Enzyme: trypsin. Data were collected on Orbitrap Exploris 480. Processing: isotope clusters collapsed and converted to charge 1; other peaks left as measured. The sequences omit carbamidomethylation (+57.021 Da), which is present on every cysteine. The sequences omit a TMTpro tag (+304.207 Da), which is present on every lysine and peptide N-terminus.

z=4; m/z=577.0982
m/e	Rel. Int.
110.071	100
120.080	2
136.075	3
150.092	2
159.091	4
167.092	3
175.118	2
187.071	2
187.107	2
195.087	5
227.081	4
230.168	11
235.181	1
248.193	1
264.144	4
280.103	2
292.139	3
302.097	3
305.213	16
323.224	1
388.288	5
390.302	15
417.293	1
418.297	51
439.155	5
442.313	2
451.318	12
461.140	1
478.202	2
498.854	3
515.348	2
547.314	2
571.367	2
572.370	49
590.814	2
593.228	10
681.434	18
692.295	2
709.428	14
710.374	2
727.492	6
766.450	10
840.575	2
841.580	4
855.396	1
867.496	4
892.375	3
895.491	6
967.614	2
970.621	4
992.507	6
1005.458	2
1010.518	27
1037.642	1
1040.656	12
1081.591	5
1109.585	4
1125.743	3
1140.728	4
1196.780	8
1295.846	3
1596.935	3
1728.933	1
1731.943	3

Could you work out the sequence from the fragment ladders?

Converting the precursor at m/z 577.0982 (4+) to neutral mass gives 2304.364 Da.

Stepping through the y ions from the C-terminus, beginning from water plus a proton (19.018):
y1 451.318: +432.300 = K(+304.21)
y? 1125.743: +674.425 = a gap that this step does not resolve
y? 1196.780: +71.037 = A
y? 1295.846: +99.066 = V
y? 1596.935: +301.089 = possibly D + W
Subtracting the last y ion from MH+: 708.44 = a gap that this step does not resolve

b series, N-terminal residue first, counted from a proton (1.007):
b1 418.297: +417.290 = L/I with the terminal +304.21
b2 515.348: +97.051 = P
b3 572.370: +57.022 = G
b4 709.428: +137.058 = H
b5 766.450: +57.022 = G
b6 895.491: +129.041 = E
b7 1010.518: +115.027 = D
b8 1109.585: +99.067 = V

Combined: LPGHGEDVA[674.425 Da]K. These steps give only the mass of each gap. L is written for L/I.

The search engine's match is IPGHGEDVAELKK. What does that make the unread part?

ELK[TMTpro] accounts for the 674.425 gap (calc. 674.429).
Its calculated mass is 2304.362 Da, and the precursor gives 2304.364.

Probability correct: 99%
Peak identities: y1 451.318; y2++ 442.313; y3++ 498.854; y4 1125.743; y5 1196.780; y6 1295.846; y9 1596.935; y10++ 867.496; b1 418.297; b2 515.348; b3 572.370; b4 709.428; b5 766.450; b6 895.491; b7 1010.518; b8 1109.585; b9++ 590.814; b7-H2O 992.507; a1 390.302; a4 681.434; a8 1081.591; internal GH-CO 167.092; internal GE 187.071; internal GH 195.087; internal PGH 292.139; internal GED 302.097; internal HGED 439.155; internal PGHGE 478.202; internal PGHGED 593.228; imm H 110.071; cleaved tag 305.213